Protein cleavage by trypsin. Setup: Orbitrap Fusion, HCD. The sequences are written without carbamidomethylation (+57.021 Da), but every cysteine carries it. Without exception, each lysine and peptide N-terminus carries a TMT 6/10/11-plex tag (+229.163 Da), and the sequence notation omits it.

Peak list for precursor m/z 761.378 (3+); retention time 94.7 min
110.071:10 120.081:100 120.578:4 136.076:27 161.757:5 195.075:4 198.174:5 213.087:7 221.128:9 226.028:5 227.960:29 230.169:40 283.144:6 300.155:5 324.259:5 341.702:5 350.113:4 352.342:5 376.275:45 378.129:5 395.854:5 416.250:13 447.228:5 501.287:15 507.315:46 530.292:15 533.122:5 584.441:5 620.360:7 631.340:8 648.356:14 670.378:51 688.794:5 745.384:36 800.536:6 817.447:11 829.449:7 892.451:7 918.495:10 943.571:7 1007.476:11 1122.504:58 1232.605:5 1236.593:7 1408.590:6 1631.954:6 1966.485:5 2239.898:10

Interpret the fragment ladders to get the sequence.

Precursor at m/z 761.378 and 3+, hence neutral mass 2281.112 Da.

For the y series, read from the C-terminus and start from water plus a proton (19.018):
y1 376.275: +357.257 = K(+229.16)
y2 507.315: +131.040 = M
y3 670.378: +163.063 = Y
y4 817.447: +147.069 = F
y5 918.495: +101.048 = T
The last y ion falls 1363.62 short of MH+, which corresponds to a gap, not read here

The b ions, taken from the N-terminus, build up from a proton (1.007):
b1 416.250: +415.243 = W with the terminal +229.16
b2 530.292: +114.042 = N
b3 631.340: +101.048 = T
b4 745.384: +114.044 = N
b5 892.451: +147.067 = F
b6 1007.476: +115.025 = D
b7 1122.504: +115.028 = D

Between the cleavages of b 1122.504 and y 918.495, by the precursor mass: 242.13 = a gap, perhaps E + L/I

From these steps alone: WNTNFDD{242.13}TFYMK.

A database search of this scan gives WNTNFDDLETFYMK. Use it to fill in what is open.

242.13 = LE (calculated 242.127)
The peptide's calculated mass is 2281.113 Da.

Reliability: near certain
Fragment ions:
120.081 F immonium
136.076 Y immonium
230.169 cleaved tag
376.275 y1
378.129 FDD internal
416.250 b1
507.315 y2
530.292 b2
631.340 b3
670.378 y3
745.384 b4
817.447 y4
892.451 b5
918.495 y5
1007.476 b6
1122.504 b7